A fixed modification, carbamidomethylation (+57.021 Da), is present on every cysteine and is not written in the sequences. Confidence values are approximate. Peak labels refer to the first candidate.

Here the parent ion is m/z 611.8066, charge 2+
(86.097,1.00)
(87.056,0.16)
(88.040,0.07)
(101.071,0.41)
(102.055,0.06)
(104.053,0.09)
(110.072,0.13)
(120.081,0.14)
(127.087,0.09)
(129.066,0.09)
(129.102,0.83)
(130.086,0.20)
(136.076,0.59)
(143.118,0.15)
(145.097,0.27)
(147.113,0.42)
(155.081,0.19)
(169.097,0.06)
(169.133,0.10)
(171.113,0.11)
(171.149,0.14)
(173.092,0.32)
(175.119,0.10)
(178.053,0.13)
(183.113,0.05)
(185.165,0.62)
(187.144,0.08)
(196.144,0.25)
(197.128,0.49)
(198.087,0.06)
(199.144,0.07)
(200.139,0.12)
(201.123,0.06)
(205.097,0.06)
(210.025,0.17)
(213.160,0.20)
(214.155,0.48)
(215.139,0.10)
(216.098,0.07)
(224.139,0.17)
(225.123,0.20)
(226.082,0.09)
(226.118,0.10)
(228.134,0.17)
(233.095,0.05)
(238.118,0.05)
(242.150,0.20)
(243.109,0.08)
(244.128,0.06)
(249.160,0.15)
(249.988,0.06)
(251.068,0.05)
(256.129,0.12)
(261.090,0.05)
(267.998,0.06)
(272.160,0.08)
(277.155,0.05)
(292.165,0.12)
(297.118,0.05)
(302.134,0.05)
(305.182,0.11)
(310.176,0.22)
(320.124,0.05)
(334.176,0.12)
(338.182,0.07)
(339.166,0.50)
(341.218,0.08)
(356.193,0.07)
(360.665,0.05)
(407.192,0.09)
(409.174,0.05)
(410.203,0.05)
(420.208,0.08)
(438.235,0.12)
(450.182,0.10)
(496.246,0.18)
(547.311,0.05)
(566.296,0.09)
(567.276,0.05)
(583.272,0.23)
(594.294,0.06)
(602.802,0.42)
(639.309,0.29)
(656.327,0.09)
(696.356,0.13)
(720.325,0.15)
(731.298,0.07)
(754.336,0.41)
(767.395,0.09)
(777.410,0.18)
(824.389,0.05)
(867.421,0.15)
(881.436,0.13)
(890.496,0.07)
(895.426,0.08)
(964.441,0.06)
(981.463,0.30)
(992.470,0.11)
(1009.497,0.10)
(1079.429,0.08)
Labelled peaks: y1 +K (147.113) | y2 +Y (310.176) | y4 +GA (438.235) | y6 +SN (639.309) | y7 +D (754.336) | y8 +L (867.421) | y9 +N (981.463) | b2 +QL (242.150) | b3 +N (356.193) | y1-H2O (129.102) | y1-NH3 (130.086) | y2-H2O (292.165) | y9-NH3 (964.441) | b2-H2O (224.139) | b2-NH3 (225.123) | b3-H2O (338.182) | b3-NH3 (339.166) | b5-H2O (566.296) | b5-NH3 (567.276) | b8-H2O (824.389) | b9-H2O (895.426) | a1 (101.071) | a2 (214.155) | prec-H2O++ (602.802) | internal GA (129.066) | internal LN-CO (200.139) | internal LN (228.134) | internal NGA (243.109) | internal LNL (341.218) | Imm-L/I (86.097) | Imm-N (87.056) | Imm-D (88.040) | Imm-Y (136.076)
Peptide call: QLNLDSNGAYK
Certainty: near certain
Theoretical neutral mass: 1221.5990 Da
Precursor mass error: -0.3 ppm
Protein match: Acetyltransferase component of pyruvate dehydrogenase complex (PLOB_00002052, A0ABN8Q5H4)

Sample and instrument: The sample material stems from Porites lobata. The proteins were cleaved with trypsin. The spectra come from Q Exactive, and fragmentation was by HCD.